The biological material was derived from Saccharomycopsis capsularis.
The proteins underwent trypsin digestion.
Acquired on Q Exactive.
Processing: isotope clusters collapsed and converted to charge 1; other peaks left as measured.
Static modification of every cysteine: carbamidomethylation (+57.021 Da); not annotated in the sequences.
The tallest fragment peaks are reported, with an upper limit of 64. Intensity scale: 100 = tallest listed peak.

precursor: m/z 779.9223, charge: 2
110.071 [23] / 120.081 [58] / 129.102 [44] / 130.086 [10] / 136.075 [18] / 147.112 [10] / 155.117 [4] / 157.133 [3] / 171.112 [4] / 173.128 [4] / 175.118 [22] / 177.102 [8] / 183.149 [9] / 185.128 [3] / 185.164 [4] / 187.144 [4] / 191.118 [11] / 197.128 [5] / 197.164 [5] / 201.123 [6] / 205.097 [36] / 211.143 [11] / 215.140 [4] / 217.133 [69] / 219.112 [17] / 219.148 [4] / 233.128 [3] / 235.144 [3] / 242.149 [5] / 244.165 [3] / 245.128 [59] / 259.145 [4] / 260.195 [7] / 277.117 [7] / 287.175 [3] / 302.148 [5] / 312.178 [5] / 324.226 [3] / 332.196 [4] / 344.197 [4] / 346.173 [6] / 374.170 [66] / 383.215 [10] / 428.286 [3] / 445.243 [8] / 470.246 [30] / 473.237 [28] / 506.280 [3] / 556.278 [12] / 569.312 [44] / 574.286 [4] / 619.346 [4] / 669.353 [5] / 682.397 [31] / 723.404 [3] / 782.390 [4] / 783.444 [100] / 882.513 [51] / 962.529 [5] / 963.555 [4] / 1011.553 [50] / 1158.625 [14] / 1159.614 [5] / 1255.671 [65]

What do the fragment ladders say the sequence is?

The precursor at m/z 779.9223 with charge 2+ has a neutral mass of 1557.830 Da.

The y ladder begins at 19.018 (water plus a proton) and is read from the C-terminus:
y1 175.118: +156.100 = R
y2 312.178: +137.060 = H
y3 383.215: +71.037 = A
y4 470.246: +87.031 = S
y5 569.312: +99.066 = V
y6 682.397: +113.085 = L/I
y7 783.444: +101.047 = T
y8 882.513: +99.069 = V
y9 1011.553: +129.040 = E
y10 1158.625: +147.072 = F
y11 1255.671: +97.046 = P
Going from the last y ion to the whole peptide (MH+): 303.17 = a gap, perhaps F + R

So far the sequence reads {303.17}PFEVTLVSAHR, with masses in place of the unread parts. L is written for L/I.

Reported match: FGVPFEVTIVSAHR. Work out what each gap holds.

FGV accounts for the 303.17 gap (calc. 303.158).
Whole peptide: calculated 1557.830 Da, measured 1557.830.

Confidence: 99%
Explained peaks:
Imm-H 110.071
Imm-F 120.081
internal VT-CO 173.128
y1 175.118
a2 177.102
internal TI-CO 187.144
internal VP 197.128
internal VT 201.123
b2 205.097
internal TI 215.140
internal PF-CO 217.133
internal PF 245.128
internal FE 277.117
y2 312.178
internal VPF 344.197
internal PFE 374.170
y3 383.215
y4 470.246
internal VPFE 473.237
y9²⁺ 506.280
y5 569.312
internal PFEVT 574.286
y12-NH3²⁺ 669.353
y6 682.397
y7 783.444
y8 882.513
y9 1011.553
y10 1158.625
y11 1255.671